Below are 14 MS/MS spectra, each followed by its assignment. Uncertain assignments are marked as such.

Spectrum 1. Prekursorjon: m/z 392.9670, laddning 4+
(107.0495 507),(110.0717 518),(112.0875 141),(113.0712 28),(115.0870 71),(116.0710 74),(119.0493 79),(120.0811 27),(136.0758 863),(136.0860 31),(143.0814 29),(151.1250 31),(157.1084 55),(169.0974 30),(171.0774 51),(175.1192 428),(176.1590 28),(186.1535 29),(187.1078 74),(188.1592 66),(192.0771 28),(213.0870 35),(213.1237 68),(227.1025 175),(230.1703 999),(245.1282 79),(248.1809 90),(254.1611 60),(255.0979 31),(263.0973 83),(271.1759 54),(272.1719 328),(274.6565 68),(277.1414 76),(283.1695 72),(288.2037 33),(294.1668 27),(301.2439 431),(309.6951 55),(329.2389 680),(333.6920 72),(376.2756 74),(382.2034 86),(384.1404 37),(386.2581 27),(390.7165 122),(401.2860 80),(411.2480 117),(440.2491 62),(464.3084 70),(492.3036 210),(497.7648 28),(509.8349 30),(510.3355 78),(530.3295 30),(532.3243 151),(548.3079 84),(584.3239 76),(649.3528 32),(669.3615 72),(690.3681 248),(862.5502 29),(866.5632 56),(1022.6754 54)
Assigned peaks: y1 at 175.1192, y2 at 272.1719, y4++ at 283.1695, y5++ at 333.6920, y6++ at 390.7165, y7++ at 440.2491, b1 at 329.2389, b2 at 492.3036, b4 at 690.3681, b9++ at 649.3528, y1-H2O at 157.1084, y2-H2O at 254.1611, y3-NH3 at 411.2480, y4-NH3 at 548.3079, y4-NH3++ at 274.6565, y6-NH3++ at 382.2034, a1 at 301.2439, a2 at 464.3084, int. HR at 294.1668, immonium H at 110.0717, immonium R-NH3 at 112.0875, immonium Y at 136.0758, whole tag at 230.1703
Shortlist:
1. (tmt)-VYTD(-h2o)VNTHRPR | tentative, 50%
2. (tmt)-VYT(-h2o)DVNTHRPR | tentative, 40%
These differ only in where the modification sits.

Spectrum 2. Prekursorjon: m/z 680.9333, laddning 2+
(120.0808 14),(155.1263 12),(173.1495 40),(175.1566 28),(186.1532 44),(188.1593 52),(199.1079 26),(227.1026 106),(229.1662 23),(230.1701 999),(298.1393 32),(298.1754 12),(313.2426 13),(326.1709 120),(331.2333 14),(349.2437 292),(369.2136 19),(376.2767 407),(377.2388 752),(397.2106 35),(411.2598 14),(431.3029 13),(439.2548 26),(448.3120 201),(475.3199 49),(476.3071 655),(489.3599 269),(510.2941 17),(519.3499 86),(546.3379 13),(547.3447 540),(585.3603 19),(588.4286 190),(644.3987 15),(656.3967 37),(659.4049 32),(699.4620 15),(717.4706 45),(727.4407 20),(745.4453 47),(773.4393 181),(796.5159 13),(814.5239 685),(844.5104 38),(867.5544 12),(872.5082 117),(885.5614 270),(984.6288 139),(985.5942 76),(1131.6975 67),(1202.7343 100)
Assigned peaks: y1 at 376.2767, y2 at 489.3599, y3 at 588.4286, y4 at 717.4706, y5 at 814.5239, y6 at 885.5614, y7 at 984.6288, b1 at 377.2388, b2 at 476.3071, b3 at 547.3447, b4 at 644.3987, b5 at 773.4393, b6 at 872.5082, b7 at 985.5942, y4-H2O at 699.4620, y5-H2O at 796.5159, y6-H2O at 867.5544, a1 at 349.2437, a2 at 448.3120, a3 at 519.3499, a5 at 745.4453, a6 at 844.5104, int. PE-CO at 199.1079, int. PE at 227.1026, int. APE at 298.1393, int. PEV at 326.1709, int. VAPE at 397.2106, int. PEVL at 439.2548, immonium F at 120.0808, whole tag at 230.1701
Shortlist:
1. (tmt)-FVAPEVLK(tmt) | confident, 99%
Chemical formula: C60[13C]8H111N11[15N]2O15 | Monoisotopic mass: 1359.8532 Da | Intensity explained: 91% | Stretches of unproven order: none

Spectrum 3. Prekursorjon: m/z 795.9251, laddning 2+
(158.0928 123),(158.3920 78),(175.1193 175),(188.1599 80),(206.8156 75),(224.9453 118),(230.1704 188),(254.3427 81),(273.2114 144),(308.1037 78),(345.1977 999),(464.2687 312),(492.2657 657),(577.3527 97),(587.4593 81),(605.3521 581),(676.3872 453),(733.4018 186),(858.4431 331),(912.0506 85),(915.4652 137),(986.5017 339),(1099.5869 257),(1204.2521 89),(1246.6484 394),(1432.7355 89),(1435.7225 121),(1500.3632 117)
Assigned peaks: y1 at 175.1193, y10 at 858.4431, y11 at 915.4652, y12 at 986.5017, y13 at 1099.5869, y14 at 1246.6484, b1 at 345.1977, b2 at 492.2657, b3 at 605.3521, b4 at 676.3872, b5 at 733.4018, y1-NH3 at 158.0928, a2 at 464.2687, a3 at 577.3527, whole tag at 230.1704
Shortlist:
1. (tmt)-DFLAGPGSLGGASGR | fairly confident, 90%
Chemical formula: C66[13C]4H112N19[15N]O22 | Monoisotopic mass: 1589.8365 Da | Intensity explained: 81% | Species: Homo sapiens | Stretches of unproven order: P6-G14

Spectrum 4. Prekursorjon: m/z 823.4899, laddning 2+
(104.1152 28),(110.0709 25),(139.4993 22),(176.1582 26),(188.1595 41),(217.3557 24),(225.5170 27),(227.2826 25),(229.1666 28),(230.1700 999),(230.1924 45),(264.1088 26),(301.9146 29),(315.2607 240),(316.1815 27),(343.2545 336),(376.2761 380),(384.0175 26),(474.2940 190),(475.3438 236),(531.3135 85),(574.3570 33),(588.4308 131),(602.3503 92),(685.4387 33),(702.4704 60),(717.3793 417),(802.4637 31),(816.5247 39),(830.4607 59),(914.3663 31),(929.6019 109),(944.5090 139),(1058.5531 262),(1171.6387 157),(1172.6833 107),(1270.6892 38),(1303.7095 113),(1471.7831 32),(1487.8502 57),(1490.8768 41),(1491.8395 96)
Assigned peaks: y1 at 376.2761, y2 at 475.3438, y3 at 588.4308, y4 at 702.4704, y5 at 816.5247, y6 at 929.6019, y9 at 1172.6833, y10 at 1303.7095, b1 at 343.2545, b2 at 474.2940, b3 at 531.3135, b4 at 602.3503, b5 at 717.3793, b6 at 830.4607, b7 at 944.5090, b8 at 1058.5531, b9 at 1171.6387, b10 at 1270.6892, y4-NH3 at 685.4387, a1 at 315.2607, a4 at 574.3570, a6 at 802.4637, whole tag at 230.1700
Shortlist:
1. (tmt)-LMGADLNNIVK(tmt) | confident, 99%
Chemical formula: C67[13C]8H130N16[15N]2O20S | Monoisotopic mass: 1644.9639 Da | Intensity explained: 87% | Stretches of unproven order: none

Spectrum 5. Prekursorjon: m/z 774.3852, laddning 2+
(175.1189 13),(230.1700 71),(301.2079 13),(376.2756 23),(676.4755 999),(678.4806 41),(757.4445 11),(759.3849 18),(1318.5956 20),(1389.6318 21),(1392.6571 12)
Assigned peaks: y1 at 175.1189, b7 at 759.3849, whole tag at 230.1700
Shortlist:
1. (tmt)-PGSGGSSPGATSGSGR | tentative, 60%

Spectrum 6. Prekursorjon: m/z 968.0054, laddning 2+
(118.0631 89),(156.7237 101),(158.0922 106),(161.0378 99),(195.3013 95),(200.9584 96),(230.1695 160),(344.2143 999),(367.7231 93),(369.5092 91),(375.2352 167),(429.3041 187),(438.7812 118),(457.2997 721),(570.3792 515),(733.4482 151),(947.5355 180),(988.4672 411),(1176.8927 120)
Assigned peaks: y3 at 375.2352, y9 at 988.4672, b1 at 344.2143, b2 at 457.2997, b3 at 570.3792, b4 at 733.4482, b6 at 947.5355, y1-NH3 at 158.0922, a2 at 429.3041, whole tag at 230.1695
Shortlist:
1. (tmt)-NILYVDESGNPESIR | fairly confident, 90%
Chemical formula: C81[13C]4H136N21[15N]O29 | Monoisotopic mass: 1933.9948 Da | Intensity explained: 80% | Species: Homo sapiens | Stretches of unproven order: V5-D6, E7-E12, S13-R15

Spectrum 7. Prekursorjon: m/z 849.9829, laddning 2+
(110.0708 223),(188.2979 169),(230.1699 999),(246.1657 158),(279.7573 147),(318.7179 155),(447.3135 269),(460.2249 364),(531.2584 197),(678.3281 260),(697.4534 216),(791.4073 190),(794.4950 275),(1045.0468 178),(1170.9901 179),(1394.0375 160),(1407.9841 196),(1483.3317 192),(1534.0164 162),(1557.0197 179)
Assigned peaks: y2 at 447.3135, y4 at 697.4534, y5 at 794.4950, b2 at 460.2249, b3 at 531.2584, b4 at 678.3281, b5 at 791.4073, immonium H at 110.0708, whole tag at 230.1699
Shortlist:
1. (tmt)-DDAFINPHLAK(tmt) | confident, 99%
Chemical formula: C72[13C]8H125N17[15N]2O21 | Monoisotopic mass: 1697.9507 Da | Intensity explained: 61% | Species: Homo sapiens | Stretches of unproven order: D1-D2, H8-L9, A10-K11

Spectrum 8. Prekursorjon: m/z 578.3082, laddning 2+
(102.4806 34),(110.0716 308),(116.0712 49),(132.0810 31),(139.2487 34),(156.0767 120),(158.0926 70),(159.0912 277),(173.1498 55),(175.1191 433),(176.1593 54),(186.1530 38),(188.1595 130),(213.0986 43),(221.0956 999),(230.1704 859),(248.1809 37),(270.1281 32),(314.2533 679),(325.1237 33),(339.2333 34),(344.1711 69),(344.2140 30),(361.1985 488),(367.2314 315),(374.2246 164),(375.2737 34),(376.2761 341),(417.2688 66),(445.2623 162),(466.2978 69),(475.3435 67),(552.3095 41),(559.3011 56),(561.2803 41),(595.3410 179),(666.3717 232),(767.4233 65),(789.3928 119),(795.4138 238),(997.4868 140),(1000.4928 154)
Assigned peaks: y1 at 175.1191, y2 at 361.1985, y4 at 561.2803, y6 at 789.3928, b1 at 367.2314, b2 at 466.2978, b3 at 595.3410, b4 at 666.3717, b5 at 795.4138, y1-NH3 at 158.0926, y2-NH3 at 344.1711, a1 at 339.2333, a5 at 767.4233, immonium H at 110.0716, immonium W at 159.0912, whole tag at 230.1704
Shortlist:
1. (tmt)-HVEAEWR | confident, 99%
Chemical formula: C49[13C]4H79N14[15N]O14 | Monoisotopic mass: 1154.6035 Da | Intensity explained: 51% | Species: Homo sapiens | Stretches of unproven order: none

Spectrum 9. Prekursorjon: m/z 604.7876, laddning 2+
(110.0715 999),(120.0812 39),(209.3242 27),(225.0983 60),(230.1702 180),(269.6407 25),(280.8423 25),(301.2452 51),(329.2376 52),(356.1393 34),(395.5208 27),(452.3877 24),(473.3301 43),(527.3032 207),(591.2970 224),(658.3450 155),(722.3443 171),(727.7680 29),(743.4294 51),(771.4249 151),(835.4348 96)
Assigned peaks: b1 at 329.2376, b3 at 591.2970, b4 at 722.3443, b5 at 835.4348, y3-H2O at 356.1393, b3-CH4SO at 527.3032, b4-CH4SO at 658.3450, b5-CH4SO at 771.4249, a1 at 301.2452, int. HS at 225.0983, immonium H at 110.0715, whole tag at 230.1702
Shortlist:
1. (tmt)-VM(ox)DMLHSM | fairly confident, 95%
Chemical formula: C47[13C]4H86N11[15N]O15S3 | Monoisotopic mass: 1207.5602 Da | Intensity explained: 89% | Species: Homo sapiens | Stretches of unproven order: M2-D3, H6-M8

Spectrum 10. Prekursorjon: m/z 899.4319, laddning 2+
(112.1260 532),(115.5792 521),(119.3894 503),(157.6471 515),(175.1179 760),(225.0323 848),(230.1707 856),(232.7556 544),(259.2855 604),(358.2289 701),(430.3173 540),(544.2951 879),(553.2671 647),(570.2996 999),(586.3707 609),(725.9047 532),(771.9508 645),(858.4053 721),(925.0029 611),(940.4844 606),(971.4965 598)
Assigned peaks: y1 at 175.1179, y5 at 570.2996, y8 at 940.4844, b1 at 358.2289, b3 at 544.2951, b6 at 858.4053, b7 at 971.4965, y5-NH3 at 553.2671, whole tag at 230.1707
Shortlist:
1. (tmt)-QGEGPC(cam)LPC(cam)PPNSR | leaning, 80%

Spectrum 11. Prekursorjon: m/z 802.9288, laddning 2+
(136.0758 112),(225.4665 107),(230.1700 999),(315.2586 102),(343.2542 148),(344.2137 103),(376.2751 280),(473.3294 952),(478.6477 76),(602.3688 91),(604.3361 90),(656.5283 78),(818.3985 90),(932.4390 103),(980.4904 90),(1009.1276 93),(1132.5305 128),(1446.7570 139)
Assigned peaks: y1 at 376.2751, y2 at 473.3294, y3 at 602.3688, b1 at 343.2542, b4 at 818.3985, b5 at 932.4390, b7 at 1132.5305, a1 at 315.2586, a3 at 604.3361, whole tag at 230.1700
Shortlist:
1. (tmt)-LEC(cam)WNAEPK(tmt) | confident, 99%
Chemical formula: C66[13C]8H115N15[15N]2O20S | Monoisotopic mass: 1603.8434 Da | Intensity explained: 79% | Species: Homo sapiens | Stretches of unproven order: E2-W4

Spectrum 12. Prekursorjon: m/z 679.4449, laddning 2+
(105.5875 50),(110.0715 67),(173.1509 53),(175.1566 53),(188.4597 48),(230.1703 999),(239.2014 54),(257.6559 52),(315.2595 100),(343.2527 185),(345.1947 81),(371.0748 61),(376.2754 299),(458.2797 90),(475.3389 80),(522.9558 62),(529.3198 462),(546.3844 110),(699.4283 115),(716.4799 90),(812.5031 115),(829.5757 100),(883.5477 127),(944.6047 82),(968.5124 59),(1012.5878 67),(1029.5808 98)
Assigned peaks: y1 at 376.2754, y2 at 475.3389, y3 at 546.3844, y5 at 716.4799, y6 at 829.5757, y7 at 944.6047, b1 at 343.2527, b3 at 529.3198, b5 at 699.4283, b6 at 812.5031, b7 at 883.5477, a1 at 315.2595, whole tag at 230.1703
Shortlist:
1. (tmt)-IADLGLAVK(tmt) | confident, 99%
Chemical formula: C57[13C]8H114N12[15N]2O16 | Monoisotopic mass: 1356.8746 Da | Intensity explained: 76% | Stretches of unproven order: none

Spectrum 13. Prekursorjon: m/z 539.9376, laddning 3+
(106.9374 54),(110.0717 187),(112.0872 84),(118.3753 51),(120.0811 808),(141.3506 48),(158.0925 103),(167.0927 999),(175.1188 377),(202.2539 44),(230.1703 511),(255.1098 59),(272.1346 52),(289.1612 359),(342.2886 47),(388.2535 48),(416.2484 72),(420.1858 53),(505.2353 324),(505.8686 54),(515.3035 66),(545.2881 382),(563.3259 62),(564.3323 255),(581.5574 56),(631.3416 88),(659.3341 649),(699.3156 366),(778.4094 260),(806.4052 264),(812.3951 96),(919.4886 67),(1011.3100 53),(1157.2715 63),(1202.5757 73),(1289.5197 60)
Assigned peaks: y1 at 175.1188, y2 at 289.1612, y4 at 505.2353, y5 at 699.3156, y6 at 812.3951, b1 at 416.2484, b2 at 545.2881, b3 at 659.3341, b4 at 806.4052, b5 at 919.4886, y1-NH3 at 158.0925, y2-NH3 at 272.1346, a1 at 388.2535, a3 at 631.3416, a4 at 778.4094, immonium H at 110.0717, immonium R-NH3 at 112.0872, immonium F at 120.0811, whole tag at 230.1703
Shortlist:
1. (tmt)-WENFIH(cam)SENR | leaning, 75%

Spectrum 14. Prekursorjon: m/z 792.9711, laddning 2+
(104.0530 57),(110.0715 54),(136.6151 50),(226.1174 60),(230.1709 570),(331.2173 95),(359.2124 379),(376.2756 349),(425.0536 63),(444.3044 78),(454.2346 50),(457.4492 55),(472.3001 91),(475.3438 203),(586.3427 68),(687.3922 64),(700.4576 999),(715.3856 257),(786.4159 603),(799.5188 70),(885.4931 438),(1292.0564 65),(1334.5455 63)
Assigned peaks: y1 at 376.2756, y2 at 475.3438, y4 at 700.4576, y5 at 799.5188, b1 at 359.2124, b2 at 472.3001, b3 at 586.3427, b4 at 715.3856, b5 at 786.4159, b6 at 885.4931, a1 at 331.2173, a2 at 444.3044, a4 at 687.3922, int. PQ at 226.1174, whole tag at 230.1709
Shortlist:
1. (tmt)-EINEAVPQVK(tmt) | confident, 99%
Chemical formula: C65[13C]8H123N15[15N]2O21 | Monoisotopic mass: 1583.9289 Da | Intensity explained: 90% | Species: Homo sapiens | Stretches of unproven order: P7-Q8

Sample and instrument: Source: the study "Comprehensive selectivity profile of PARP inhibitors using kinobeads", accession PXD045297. The sample originates from Homo sapiens. Protease: trypsin.